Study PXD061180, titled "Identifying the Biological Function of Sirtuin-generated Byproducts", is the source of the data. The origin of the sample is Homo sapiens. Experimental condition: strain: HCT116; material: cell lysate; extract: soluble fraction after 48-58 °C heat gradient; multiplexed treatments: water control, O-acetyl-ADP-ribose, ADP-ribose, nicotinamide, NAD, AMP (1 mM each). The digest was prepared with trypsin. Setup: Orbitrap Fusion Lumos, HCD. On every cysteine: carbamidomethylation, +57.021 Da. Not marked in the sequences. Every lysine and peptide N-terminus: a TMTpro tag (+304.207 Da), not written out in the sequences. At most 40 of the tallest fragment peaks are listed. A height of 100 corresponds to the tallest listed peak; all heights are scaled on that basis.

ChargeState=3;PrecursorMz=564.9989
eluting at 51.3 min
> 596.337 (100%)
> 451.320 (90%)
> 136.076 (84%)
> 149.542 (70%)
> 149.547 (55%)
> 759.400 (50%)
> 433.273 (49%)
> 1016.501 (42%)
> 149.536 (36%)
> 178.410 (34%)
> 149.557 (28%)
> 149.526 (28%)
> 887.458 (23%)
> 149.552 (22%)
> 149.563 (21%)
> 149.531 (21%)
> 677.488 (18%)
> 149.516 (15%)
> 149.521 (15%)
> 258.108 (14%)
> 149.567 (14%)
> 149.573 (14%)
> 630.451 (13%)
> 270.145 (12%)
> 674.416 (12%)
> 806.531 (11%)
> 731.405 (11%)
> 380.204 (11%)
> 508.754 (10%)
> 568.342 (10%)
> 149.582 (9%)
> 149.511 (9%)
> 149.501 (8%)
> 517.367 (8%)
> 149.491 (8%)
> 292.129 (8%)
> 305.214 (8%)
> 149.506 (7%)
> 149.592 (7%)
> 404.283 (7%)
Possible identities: {"QYYQELLK": "almost certain"}
Error: +0.3 ppm
Matched intensity: 51%
Cleavages seen: 6 of 7
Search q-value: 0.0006
From protein: Dystonin (DST, Q03001)
Residues: 1046-1053
Protein's organism: Homo sapiens
Explained peaks: 136.076 imm(Y), 258.108 internal-QE, 292.129 internal-YQ, 305.214 cleaved tag, 433.273 b1, 451.320 y1, 568.342 a2, 596.337 b2, 677.488 y3, 731.405 a3, 759.400 b3, 806.531 y4, 887.458 b4, 1016.501 b5